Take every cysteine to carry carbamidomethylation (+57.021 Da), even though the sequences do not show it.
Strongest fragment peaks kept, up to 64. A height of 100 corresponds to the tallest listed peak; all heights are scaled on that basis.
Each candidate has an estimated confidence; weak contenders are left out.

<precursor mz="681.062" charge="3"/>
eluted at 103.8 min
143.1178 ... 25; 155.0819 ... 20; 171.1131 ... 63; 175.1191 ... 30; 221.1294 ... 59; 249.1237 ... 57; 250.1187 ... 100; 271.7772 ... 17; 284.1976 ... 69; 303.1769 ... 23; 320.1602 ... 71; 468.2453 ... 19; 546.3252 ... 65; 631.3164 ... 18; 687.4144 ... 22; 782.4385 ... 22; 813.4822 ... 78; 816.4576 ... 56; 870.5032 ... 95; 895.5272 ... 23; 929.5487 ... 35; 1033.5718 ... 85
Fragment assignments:
m/z 870.50: y9
m/z 1033.57: y10
m/z 813.48: y8
m/z 284.20: b3
m/z 546.33: y5
m/z 171.11: b2
m/z 143.12: a2
m/z 895.53: b9
m/z 782.44: b8
m/z 155.08: internal GP
Peptide call: VALVLGDNLLYGPGLGTQLK (prob. 0.90)
Modified residues: none
Molecular formula: C94H157N23O27
Cleavages seen: 8 of 19
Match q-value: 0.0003
Order not shown by the fragments: V1-A2, V4-N8, P13-L15, G16-K20

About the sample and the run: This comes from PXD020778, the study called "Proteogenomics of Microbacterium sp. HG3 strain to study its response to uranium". organism=Microbacterium sp. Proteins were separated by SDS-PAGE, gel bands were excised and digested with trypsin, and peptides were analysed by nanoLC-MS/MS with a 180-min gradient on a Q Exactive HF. Conditions of this sample: strain: HG3. Proteins were digested with trypsin. For these measurements the instrument was Q Exactive HF.